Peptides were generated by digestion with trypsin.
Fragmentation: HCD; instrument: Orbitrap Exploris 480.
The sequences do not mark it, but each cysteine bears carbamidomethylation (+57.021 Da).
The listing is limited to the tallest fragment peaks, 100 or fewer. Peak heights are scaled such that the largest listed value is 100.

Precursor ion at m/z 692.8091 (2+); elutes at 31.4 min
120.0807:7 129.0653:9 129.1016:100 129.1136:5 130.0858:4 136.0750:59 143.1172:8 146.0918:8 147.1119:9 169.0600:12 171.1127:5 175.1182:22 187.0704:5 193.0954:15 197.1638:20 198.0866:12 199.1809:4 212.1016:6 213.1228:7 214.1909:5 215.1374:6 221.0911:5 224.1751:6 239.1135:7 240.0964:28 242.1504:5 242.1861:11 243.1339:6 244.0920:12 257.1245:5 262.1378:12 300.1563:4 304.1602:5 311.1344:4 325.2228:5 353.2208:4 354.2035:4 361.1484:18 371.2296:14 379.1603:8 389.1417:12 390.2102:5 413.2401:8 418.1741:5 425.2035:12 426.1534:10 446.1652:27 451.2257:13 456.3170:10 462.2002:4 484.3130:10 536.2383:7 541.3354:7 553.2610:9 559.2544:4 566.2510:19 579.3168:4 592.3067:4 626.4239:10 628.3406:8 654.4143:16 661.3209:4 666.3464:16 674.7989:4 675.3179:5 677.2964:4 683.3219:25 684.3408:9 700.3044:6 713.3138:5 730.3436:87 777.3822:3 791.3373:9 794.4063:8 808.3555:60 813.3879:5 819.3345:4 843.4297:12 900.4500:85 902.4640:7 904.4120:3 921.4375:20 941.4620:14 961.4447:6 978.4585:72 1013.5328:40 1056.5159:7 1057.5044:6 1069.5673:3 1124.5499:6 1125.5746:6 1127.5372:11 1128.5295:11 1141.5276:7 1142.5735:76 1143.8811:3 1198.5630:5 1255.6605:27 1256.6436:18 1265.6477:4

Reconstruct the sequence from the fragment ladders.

A precursor at m/z 692.8091 with charge 2+ means a neutral mass of 1383.604 Da.

y-ion series, C-terminus onward, starting at 19.018 (water plus a proton):
y1 175.1182: +156.1004 = R
y2 304.1602: +129.0420 = E
y3 451.2257: +147.0655 = F
y4 566.2510: +115.0253 = D
y6 808.3555: +242.1045 = a gap consistent with N + Q
y7 921.4375: +113.0820 = L/I
y8 978.4585: +57.0210 = G
y9 1141.5276: +163.0691 = Y
Whole peptide (MH+) minus the last y ion: 243.08 = a gap consistent with D + Q, or E + N, or G + W

b ions in order from the N-terminus, measured from a proton (1.007):
b? 187.0704: +186.0631 = a gap consistent with W, or A + D, or E + G
b? 244.0920: +57.0216 = G

These singly charged ions give only part of the sequence: {186.0631}GYGL{242.1045}DFER. Mass does not tell L from I, so L stands for either.

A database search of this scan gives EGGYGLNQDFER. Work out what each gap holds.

186.0631 Da is EG, whose residues add up to 186.064.
242.1045 Da is NQ, whose residues add up to 242.102.
The peptide's calculated mass is 1383.606 Da.

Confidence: near certain, 99%
Peak annotations:
978.4585 y8+
808.3555 y6+
136.0750 Imm-Y
446.1652 b5-H2O+
175.1182 y1+
921.4375 y7+
566.2510 y4+
451.2257 y3+
244.0920 b3+
169.0600 b2-H2O+
389.1417 b4-H2O+
1141.5276 y9+
120.0807 Imm-F
304.1602 y2+
187.0704 b2+
129.1136 Imm-R
559.2544 b6-H2O+
904.4120 y7-NH3+